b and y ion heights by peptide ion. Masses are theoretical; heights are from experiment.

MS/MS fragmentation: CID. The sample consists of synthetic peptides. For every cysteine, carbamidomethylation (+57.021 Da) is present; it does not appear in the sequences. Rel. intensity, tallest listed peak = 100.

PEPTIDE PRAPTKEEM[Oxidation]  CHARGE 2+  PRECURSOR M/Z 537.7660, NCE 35
1. mz[909.479]=45 b8
2. mz[821.371]=30 y7
3. mz[780.436]=60 b7
4. mz[750.334]=15 y6
5. mz[651.394]=90 b6
6. mz[552.233]=10 y4
7. mz[523.299]=25 b5
8. mz[489.240]=10 y8^2+
9. mz[455.243]=100 b8^2+
10. mz[424.138]=5 y3
11. mz[390.722]=30 b7^2+
12. mz[326.200]=15 b6^2+
13. mz[325.198]=15 b3
14. mz[295.096]=10 y2
15. mz[276.620]=30 y4^2+
16. mz[254.161]=30 b2
17. mz[166.053]=20 y1

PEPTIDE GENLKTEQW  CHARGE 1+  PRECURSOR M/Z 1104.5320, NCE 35
1. mz[918.468]=36 y7
2. mz[900.442]=100 b8
3. mz[804.425]=15 y6
4. mz[772.384]=61 b7
5. mz[691.341]=27 y5
6. mz[643.341]=36 b6
7. mz[563.246]=2 y4
8. mz[542.293]=15 b5
9. mz[462.198]=1 y3
10. mz[414.198]=24 b4

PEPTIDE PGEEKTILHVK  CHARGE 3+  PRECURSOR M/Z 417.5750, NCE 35
1. mz[710.456]=17 y6
2. mz[642.309]=2 b6
3. mz[609.408]=28 y5
4. mz[577.332]=73 y10^2+
5. mz[552.806]=56 b10^2+
6. mz[548.822]=35 y9^2+
7. mz[541.262]=100 b5
8. mz[503.272]=46 b9^2+
9. mz[496.324]=54 y4
10. mz[484.300]=24 y8^2+
11. mz[434.742]=4 b8^2+
12. mz[413.167]=10 b4
13. mz[383.240]=18 y3
14. mz[378.200]=11 b7^2+
15. mz[355.732]=42 y6^2+
16. mz[321.658]=8 b6^2+
17. mz[305.208]=3 y5^2+
18. mz[284.124]=23 b3
19. mz[271.134]=8 b5^2+
20. mz[248.666]=8 y4^2+
21. mz[246.181]=12 y2
22. mz[192.124]=2 y3^2+
23. mz[155.081]=9 b2
24. mz[147.113]=13 y1

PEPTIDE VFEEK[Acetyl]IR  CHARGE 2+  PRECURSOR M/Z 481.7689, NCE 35
1. mz[863.462]=7 y6
2. mz[788.419]=8 b6
3. mz[716.394]=100 y5
4. mz[675.335]=5 b5
5. mz[587.351]=21 y4
6. mz[505.229]=3 b4
7. mz[458.309]=9 y3
8. mz[432.235]=14 y6^2+
9. mz[376.187]=8 b3
10. mz[358.701]=4 y5^2+
11. mz[288.203]=8 y2
12. mz[247.144]=31 b2
13. mz[175.119]=6 y1

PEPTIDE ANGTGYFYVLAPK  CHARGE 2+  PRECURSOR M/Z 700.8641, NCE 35
1. mz[1254.615]=5 b12
2. mz[1215.641]=29 y11
3. mz[1158.619]=33 y10
4. mz[1157.563]=27 b11
5. mz[1086.526]=33 b10
6. mz[1057.572]=80 y9
7. mz[1000.550]=44 y8
8. mz[973.441]=18 b9
9. mz[874.373]=6 b8
10. mz[837.487]=100 y7
11. mz[711.310]=3 b7
12. mz[690.419]=72 y6
13. mz[665.346]=18 y12^2+
14. mz[608.324]=21 y11^2+
15. mz[579.813]=10 y10^2+
16. mz[564.241]=6 b6
17. mz[529.289]=13 y9^2+
18. mz[527.355]=18 y5
19. mz[500.779]=6 y8^2+
20. mz[428.287]=31 y4
21. mz[401.178]=6 b5
22. mz[345.713]=2 y6^2+
23. mz[344.156]=7 b4
24. mz[315.203]=29 y3
25. mz[244.166]=36 y2
26. mz[243.109]=7 b3

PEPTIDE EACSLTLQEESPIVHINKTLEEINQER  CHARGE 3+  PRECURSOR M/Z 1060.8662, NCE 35
1. mz[1807.890]=1 b16
2. mz[1694.805]=1 b15
3. mz[1623.845]=3 y13
4. mz[1557.746]=2 b14
5. mz[1503.740]=4 b26^2+
6. mz[1490.756]=5 y25^2+
7. mz[1486.786]=3 y12
8. mz[1458.678]=1 b13
9. mz[1410.740]=27 y24^2+
10. mz[1375.189]=7 b24^2+
11. mz[1373.702]=8 y11
12. mz[1367.224]=18 y23^2+
13. mz[1318.168]=3 b23^2+
14. mz[1310.682]=100 y22^2+
15. mz[1261.626]=31 b22^2+
16. mz[1260.159]=70 y21^2+
17. mz[1248.541]=3 b11
18. mz[1203.617]=60 y20^2+
19. mz[1197.104]=6 b21^2+
20. mz[1161.509]=2 b10
21. mz[1139.587]=59 y19^2+
22. mz[1132.583]=9 b20^2+
23. mz[1131.564]=18 y9
24. mz[1076.041]=7 b19^2+
25. mz[1075.066]=18 y18^2+
26. mz[1032.467]=9 b9
27. mz[1030.516]=11 y8
28. mz[1025.517]=5 b18^2+
29. mz[1010.545]=46 y17^2+
30. mz[967.029]=36 y16^2+
31. mz[961.470]=2 b17^2+
32. mz[918.502]=7 y15^2+
33. mz[917.432]=10 y7
34. mz[904.448]=3 b16^2+
35. mz[903.424]=4 b8
36. mz[861.960]=7 y14^2+
37. mz[847.906]=1 b15^2+
38. mz[812.426]=28 y13^2+
39. mz[788.390]=9 y6
40. mz[775.365]=3 b7
41. mz[743.897]=4 y12^2+
42. mz[687.355]=7 y11^2+
43. mz[662.281]=2 b6
44. mz[659.347]=5 y5
45. mz[630.333]=2 y10^2+
46. mz[561.234]=3 b5
47. mz[546.263]=4 y4
48. mz[515.762]=2 y8^2+
49. mz[448.150]=1 b4
50. mz[432.220]=1 y3
51. mz[361.118]=2 b3

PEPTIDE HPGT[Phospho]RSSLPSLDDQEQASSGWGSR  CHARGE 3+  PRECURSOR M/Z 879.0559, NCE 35
1. mz[1719.757]=3 y16
2. mz[1535.672]=1 y14
3. mz[1443.626]=1 b13
4. mz[1422.588]=5 y13
5. mz[1328.599]=4 b12
6. mz[1307.561]=12 y12
7. mz[1249.551]=6 y23^2+
8. mz[1231.024]=7 b23^2+
9. mz[1213.573]=2 b11
10. mz[1201.024]=45 y22^2+
11. mz[1192.534]=23 y11
12. mz[1187.508]=5 b22^2+
13. mz[1172.514]=5 y21^2+
14. mz[1158.998]=12 b21^2+
15. mz[1100.488]=5 b10
16. mz[1082.007]=2 y20^2+
17. mz[1065.958]=9 b20^2+
18. mz[1064.476]=15 y10
19. mz[1037.447]=7 b19^2+
20. mz[1013.456]=2 b9
21. mz[1003.956]=6 y19^2+
22. mz[993.931]=6 b18^2+
23. mz[960.440]=3 y18^2+
24. mz[950.415]=11 b17^2+
25. mz[935.433]=17 y9
26. mz[916.404]=26 b8
27. mz[914.897]=7 b16^2+
28. mz[860.382]=100 y16^2+
29. mz[850.867]=23 b15^2+
30. mz[811.856]=11 y15^2+
31. mz[807.374]=34 y8
32. mz[803.320]=9 b7
33. mz[786.346]=8 b14^2+
34. mz[768.340]=6 y14^2+
35. mz[736.337]=26 y7
36. mz[722.317]=13 b13^2+
37. mz[716.288]=4 b6
38. mz[711.798]=6 y13^2+
39. mz[664.803]=22 b12^2+
40. mz[654.284]=4 y12^2+
41. mz[649.305]=16 y6
42. mz[629.256]=4 b5
43. mz[607.290]=8 b11^2+
44. mz[596.771]=4 y11^2+
45. mz[562.273]=9 y5
46. mz[550.748]=2 b10^2+
47. mz[532.741]=4 y10^2+
48. mz[507.232]=2 b9^2+
49. mz[505.252]=5 y4
50. mz[473.154]=5 b4
51. mz[468.220]=1 y9^2+
52. mz[458.705]=4 b8^2+
53. mz[404.191]=1 y8^2+
54. mz[402.163]=1 b7^2+
55. mz[368.672]=1 y7^2+
56. mz[358.647]=4 b6^2+
57. mz[325.156]=1 y6^2+
58. mz[319.172]=5 y3
59. mz[315.131]=1 b5^2+

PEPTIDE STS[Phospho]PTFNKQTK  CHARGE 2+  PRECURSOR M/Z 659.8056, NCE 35
1. mz[1172.498]=1 b10
2. mz[1071.451]=1 b9
3. mz[963.526]=43 y8
4. mz[866.473]=1 y7
5. mz[765.425]=4 y6
6. mz[618.357]=6 y5
7. mz[616.290]=2 y10^2+
8. mz[586.753]=5 b10^2+
9. mz[565.766]=12 y9^2+
10. mz[536.229]=2 b9^2+
11. mz[504.314]=2 y4
12. mz[482.267]=100 y8^2+
13. mz[433.740]=2 y7^2+
14. mz[376.219]=2 y3
15. mz[356.085]=3 b3
16. mz[248.160]=2 y2